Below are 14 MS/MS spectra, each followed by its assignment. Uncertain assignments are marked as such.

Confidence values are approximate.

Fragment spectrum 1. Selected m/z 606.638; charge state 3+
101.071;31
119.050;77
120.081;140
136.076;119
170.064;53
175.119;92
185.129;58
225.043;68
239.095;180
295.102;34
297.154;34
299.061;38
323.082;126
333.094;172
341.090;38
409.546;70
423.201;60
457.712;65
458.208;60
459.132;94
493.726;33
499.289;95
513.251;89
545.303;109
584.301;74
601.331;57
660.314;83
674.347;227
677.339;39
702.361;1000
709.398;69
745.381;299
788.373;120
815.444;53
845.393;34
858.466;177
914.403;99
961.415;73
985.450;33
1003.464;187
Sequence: HFLDFQGSAIPQAMQK
Match probability: 90%
Mods: none
Matched intensity: 46%
Measured neutral mass: 1816.892 Da
What each peak is:
mz,ion
101.071,Imm-Q
120.081,Imm-F
185.129,internal AI
297.154,internal PQA
423.201,b7^2
457.712,b8-H2O^2
458.208,b8-NH3^2
493.726,b9-NH3^2
513.251,b4
660.314,b5
702.361,y6
788.373,b6
815.444,y7
845.393,b7
985.450,b9-H2O
1003.464,b9

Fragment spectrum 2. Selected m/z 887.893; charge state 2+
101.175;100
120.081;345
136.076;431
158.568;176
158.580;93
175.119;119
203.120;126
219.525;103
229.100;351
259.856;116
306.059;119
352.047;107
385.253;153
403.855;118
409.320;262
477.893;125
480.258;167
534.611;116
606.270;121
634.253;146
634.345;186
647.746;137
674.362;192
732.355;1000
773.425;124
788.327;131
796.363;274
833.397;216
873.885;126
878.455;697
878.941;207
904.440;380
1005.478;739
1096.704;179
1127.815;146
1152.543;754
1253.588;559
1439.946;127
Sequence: EDGGYTFTATPEDFPK
Match probability: 90%
Mods: none
Matched intensity: 46%
Measured neutral mass: 1773.771 Da
What each peak is:
mz,ion
120.081,Imm-F
136.076,Imm-Y
732.355,y6
833.397,y7
904.440,y8
1005.478,y9
1152.543,y10
1253.588,y11

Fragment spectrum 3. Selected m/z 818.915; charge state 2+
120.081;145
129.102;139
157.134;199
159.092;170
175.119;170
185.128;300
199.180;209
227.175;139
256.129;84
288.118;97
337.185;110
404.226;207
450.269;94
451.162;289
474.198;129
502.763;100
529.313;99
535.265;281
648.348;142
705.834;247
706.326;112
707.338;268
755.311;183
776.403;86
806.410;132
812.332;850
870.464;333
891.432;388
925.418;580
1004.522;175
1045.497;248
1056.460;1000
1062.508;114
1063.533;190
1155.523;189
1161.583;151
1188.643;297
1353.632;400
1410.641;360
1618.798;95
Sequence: LLGPTVMLGGC[Carbamidomethyl]EFSR
Match probability: 99%
Mods: carbamidomethylation on C11
Matched intensity: 48%
Measured neutral mass: 1635.815 Da
What each peak is:
mz,ion
120.081,Imm-F
175.119,y1
199.180,a2
227.175,b2
256.129,internal GPT
705.834,y13^2
755.311,y6
812.332,y7
925.418,y8
1056.460,y9
1155.523,y10
1353.632,y12
1410.641,y13

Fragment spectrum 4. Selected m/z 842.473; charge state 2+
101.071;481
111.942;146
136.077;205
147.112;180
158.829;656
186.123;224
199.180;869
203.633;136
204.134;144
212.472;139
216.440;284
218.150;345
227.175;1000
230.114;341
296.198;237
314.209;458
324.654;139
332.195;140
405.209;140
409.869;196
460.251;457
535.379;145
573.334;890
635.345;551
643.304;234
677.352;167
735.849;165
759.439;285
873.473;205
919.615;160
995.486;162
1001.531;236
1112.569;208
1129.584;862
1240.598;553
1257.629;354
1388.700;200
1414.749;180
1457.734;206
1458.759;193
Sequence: IISLQQQNSVLQNAK
Match probability: 99%
Mods: none
Matched intensity: 55%
Measured neutral mass: 1682.931 Da
What each peak is:
mz,ion
101.071,Imm-Q
147.112,y1
199.180,a2
218.150,y2
227.175,b2
296.198,b3-H2O
314.209,b3
332.195,y3
460.251,y4
573.334,y5
677.352,y12-NH3^2
759.439,y7
873.473,y8
1001.531,y9
1112.569,y10-NH3
1129.584,y10

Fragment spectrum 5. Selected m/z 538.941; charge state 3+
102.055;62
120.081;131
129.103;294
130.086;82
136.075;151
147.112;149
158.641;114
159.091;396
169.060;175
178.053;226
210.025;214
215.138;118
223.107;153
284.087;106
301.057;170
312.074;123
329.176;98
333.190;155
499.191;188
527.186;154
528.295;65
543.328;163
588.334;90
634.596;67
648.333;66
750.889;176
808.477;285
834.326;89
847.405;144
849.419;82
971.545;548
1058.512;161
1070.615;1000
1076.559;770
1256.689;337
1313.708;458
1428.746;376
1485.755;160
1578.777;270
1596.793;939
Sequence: EGDGWVYHKPLWK
Match probability: 99%
Mods: none
Matched intensity: 54%
Measured neutral mass: 1613.801 Da
What each peak is:
mz,ion
102.055,a1
129.103,y1-H2O
130.086,y1-NH3
136.075,Imm-Y
147.112,y1
159.091,Imm-W
169.060,b2-H2O
284.087,b3-H2O
333.190,y2
527.186,b5-H2O
528.295,internal VYHK
543.328,y4
808.477,y6
971.545,y7
1070.615,y8
1256.689,y9
1313.708,y10
1428.746,y11
1485.755,y12

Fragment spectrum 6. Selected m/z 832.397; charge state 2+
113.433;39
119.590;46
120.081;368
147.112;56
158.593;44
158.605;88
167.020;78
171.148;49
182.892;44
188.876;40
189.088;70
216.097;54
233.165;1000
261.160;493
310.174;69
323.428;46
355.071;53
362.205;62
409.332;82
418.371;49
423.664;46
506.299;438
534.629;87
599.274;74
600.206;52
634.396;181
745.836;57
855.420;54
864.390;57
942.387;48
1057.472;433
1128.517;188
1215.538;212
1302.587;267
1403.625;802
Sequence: FITSSASDFSDPVYK
Match probability: 99%
Mods: none
Matched intensity: 79%
Measured neutral mass: 1662.779 Da
What each peak is:
mz,ion
120.081,Imm-F
147.112,y1
189.088,internal TS
233.165,a2
261.160,b2
310.174,y2
362.205,b3
506.299,y4
599.274,y11-H2O^2
855.420,y7
1057.472,y9
1128.517,y10
1215.538,y11
1302.587,y12
1403.625,y13

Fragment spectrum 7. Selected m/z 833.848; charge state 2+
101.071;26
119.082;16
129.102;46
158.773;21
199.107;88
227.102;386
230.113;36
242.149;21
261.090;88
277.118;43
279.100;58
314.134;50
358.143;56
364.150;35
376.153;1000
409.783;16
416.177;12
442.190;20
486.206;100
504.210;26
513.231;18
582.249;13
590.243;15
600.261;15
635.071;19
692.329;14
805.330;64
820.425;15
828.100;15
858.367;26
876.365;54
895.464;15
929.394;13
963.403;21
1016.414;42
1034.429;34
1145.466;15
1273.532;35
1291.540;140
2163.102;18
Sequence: FESPESQASAEQPEM
Match probability: 99%
Mods: none
Matched intensity: 86%
Measured neutral mass: 1665.681 Da
What each peak is:
mz,ion
101.071,Imm-Q
199.107,internal PE-CO
227.102,internal PE
230.113,internal ASA
261.090,y2-H2O
277.118,b2
279.100,y2
314.134,internal ESP
358.143,y3-H2O
364.150,b3
376.153,y3
416.177,internal ESQA
442.190,internal PESQ
504.210,y4
513.231,internal PESQA
590.243,b5
600.261,internal PESQAS
805.330,b7
858.367,b8-H2O
876.365,b8
963.403,b9
1034.429,b10
1145.466,b11-H2O
1273.532,b12-H2O
1291.540,b12

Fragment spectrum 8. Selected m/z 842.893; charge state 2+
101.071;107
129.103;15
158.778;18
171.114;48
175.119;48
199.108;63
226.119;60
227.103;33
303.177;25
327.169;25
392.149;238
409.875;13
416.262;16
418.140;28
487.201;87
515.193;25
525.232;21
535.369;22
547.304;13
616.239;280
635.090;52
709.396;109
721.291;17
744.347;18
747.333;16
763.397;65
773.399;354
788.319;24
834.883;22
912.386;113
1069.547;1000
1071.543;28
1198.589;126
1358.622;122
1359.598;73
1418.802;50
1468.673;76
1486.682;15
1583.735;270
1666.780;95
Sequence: TPQC[Carbamidomethyl]EPQAPEMLQR
Match probability: 99%
Mods: carbamidomethylation on C4
Matched intensity: 77%
Measured neutral mass: 1683.771 Da
What each peak is:
mz,ion
101.071,Imm-Q
171.114,a2
175.119,y1
199.108,b2
226.119,internal PQ
227.103,internal EP
303.177,y2
327.169,b3
416.262,y3
418.140,internal QC[Carbamidomethyl]E
487.201,b4
515.193,internal PQC[Carbamidomethyl]E
547.304,y4
616.239,b5
773.399,y6
912.386,b8
1069.547,y9
1198.589,y10
1358.622,y11
1468.673,y12-H2O
1486.682,y12
1583.735,y13

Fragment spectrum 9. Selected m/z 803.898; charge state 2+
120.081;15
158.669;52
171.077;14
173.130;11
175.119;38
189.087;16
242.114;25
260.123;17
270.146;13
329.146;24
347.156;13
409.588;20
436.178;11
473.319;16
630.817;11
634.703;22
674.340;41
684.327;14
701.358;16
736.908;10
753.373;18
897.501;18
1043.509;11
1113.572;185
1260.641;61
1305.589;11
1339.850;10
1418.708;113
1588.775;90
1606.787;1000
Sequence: TSASFSENFYGLKR
Match probability: 99%
Mods: none
Matched intensity: 85%
Measured neutral mass: 1605.781 Da
What each peak is:
mz,ion
120.081,Imm-F
171.077,b2-H2O
175.119,y1
189.087,b2
242.114,b3-H2O
260.123,b3
329.146,b4-H2O
347.156,b4
473.319,y4
630.817,y10^2
674.340,y11^2
753.373,y13^2
897.501,y7
1113.572,y9
1260.641,y10
1418.708,y12
1606.787,parent

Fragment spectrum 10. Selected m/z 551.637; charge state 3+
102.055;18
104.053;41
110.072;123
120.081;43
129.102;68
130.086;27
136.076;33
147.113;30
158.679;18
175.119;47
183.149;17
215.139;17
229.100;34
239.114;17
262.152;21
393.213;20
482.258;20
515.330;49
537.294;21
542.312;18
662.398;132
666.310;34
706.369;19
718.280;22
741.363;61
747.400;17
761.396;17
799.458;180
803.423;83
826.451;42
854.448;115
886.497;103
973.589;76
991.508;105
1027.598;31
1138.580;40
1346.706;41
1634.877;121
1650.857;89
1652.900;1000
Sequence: IRNGENGIHFLLNR
Match probability: 90%
Mods: none
Matched intensity: 66%
Measured neutral mass: 1651.889 Da
What each peak is:
mz,ion
102.055,Imm-E
110.072,Imm-H
120.081,Imm-F
175.119,y1
515.330,y4
542.312,y9^2
662.398,y5
741.363,b7
799.458,y6
826.451,a8
854.448,b8
991.508,b9
1138.580,b10
1652.900,parent

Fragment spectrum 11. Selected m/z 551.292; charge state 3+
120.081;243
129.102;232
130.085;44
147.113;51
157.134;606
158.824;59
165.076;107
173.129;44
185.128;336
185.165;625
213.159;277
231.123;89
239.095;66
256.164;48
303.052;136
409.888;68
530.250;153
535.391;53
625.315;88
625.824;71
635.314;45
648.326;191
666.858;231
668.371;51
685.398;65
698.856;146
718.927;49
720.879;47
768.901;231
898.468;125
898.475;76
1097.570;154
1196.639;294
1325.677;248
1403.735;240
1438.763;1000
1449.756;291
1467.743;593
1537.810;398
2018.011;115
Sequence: ALAFNGVM[Oxidation]FGDRPLK
Match probability: 90%
Mods: oxidation on M8
Matched intensity: 37%
Measured neutral mass: 1650.854 Da
What each peak is:
mz,ion
120.081,Imm-F
129.102,y1-H2O
130.085,y1-NH3
147.113,y1
157.134,a2
185.128,b2
256.164,b3
625.315,y11^2
666.858,y12-CH4SO^2
668.371,y6-NH3
685.398,y6
698.856,y12^2
1403.735,y13-CH4SO
1467.743,y13

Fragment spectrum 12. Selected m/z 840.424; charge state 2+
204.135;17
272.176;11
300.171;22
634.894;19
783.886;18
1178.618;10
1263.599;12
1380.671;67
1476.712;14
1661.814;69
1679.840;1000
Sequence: LWSDFKDQQKAEGK
Match probability: 90%
Mods: none
Matched intensity: 92%
Measured neutral mass: 1678.833 Da
What each peak is:
mz,ion
204.135,y2
272.176,a2
300.171,b2
783.886,y13^2
1178.618,y10
1380.671,y12
1476.712,b12
1679.840,parent

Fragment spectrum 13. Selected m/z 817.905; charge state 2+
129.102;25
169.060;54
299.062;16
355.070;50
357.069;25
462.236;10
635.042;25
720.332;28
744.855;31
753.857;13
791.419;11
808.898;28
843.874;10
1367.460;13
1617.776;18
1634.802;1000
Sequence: KEGDKSQSAEIWEK
Match probability: 60%
Other candidates: something unlisted 40%
Measured neutral mass: 1633.795 Da
What each peak is:
mz,ion
129.102,y1-H2O
462.236,y3
744.855,b13^2
753.857,y13^2
808.898,parent-H2O^2
1634.802,parent

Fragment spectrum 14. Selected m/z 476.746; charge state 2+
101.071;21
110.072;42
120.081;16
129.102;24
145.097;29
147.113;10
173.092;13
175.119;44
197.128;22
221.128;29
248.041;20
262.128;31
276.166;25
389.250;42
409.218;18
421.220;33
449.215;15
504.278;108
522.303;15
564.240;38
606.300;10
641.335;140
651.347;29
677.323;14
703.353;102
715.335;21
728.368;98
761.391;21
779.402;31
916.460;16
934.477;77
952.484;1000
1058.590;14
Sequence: [Gln->pyro-Glu]-QLSHDLTR
Match probability: 99%
Mods: cyclisation to pyroglutamate on the N-terminus
Matched intensity: 76%
Measured neutral mass: 951.477 Da
What each peak is:
mz,ion
101.071,Imm-Q
110.072,Imm-H
175.119,y1
197.128,a2
276.166,y2
389.250,y3
421.220,a4
449.215,b4
504.278,y4
564.240,b5
641.335,y5
677.323,b6
728.368,y6
952.484,parent

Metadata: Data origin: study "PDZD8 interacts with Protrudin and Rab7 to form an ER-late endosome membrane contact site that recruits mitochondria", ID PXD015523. Sample: Homo sapiens. Proteins were subjected to digestion with trypsin. Which instrument? Q Exactive Plus. The peak lists were processed by MaxQuant, which moves fragments of known charge to their 1+ m/z.